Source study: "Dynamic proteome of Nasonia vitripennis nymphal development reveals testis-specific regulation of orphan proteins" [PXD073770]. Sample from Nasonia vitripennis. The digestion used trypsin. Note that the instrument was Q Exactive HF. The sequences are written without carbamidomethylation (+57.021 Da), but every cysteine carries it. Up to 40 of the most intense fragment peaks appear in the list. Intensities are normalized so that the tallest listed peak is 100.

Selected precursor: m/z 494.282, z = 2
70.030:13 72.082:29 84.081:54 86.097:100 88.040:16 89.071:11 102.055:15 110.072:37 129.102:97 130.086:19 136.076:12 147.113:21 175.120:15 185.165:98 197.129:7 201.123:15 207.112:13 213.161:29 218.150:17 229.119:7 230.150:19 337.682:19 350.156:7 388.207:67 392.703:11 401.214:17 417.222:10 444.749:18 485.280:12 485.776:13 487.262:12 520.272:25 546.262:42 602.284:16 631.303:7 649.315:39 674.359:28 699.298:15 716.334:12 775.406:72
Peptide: VITKENAGR - 99%
Molecular formula: C41H74N14O14
Theoretical neutral mass: 986.5509 Da
Matched intensity: 58%
Cleavages seen: 6 of 8
From protein: glutamate dehydrogenase [NAD(P)(+)] (100123602, A0A7M7GH58)
Protein positions: 378-386
Protein's organism: Nasonia vitripennis
Stretches of unproven order: N6-G8
Explained peaks:
175.120: y1
417.222: y4
546.262: y5
674.359: y6
337.682: y6(2+)
775.406: y7
388.207: y7(2+)
444.749: y8(2+)
213.161: b2
185.165: a2
485.280: precursor-H2O(2+)
230.150: int TK
72.082: immonium V
84.081: immonium K-NH3
86.097: immonium L/I
102.055: immonium E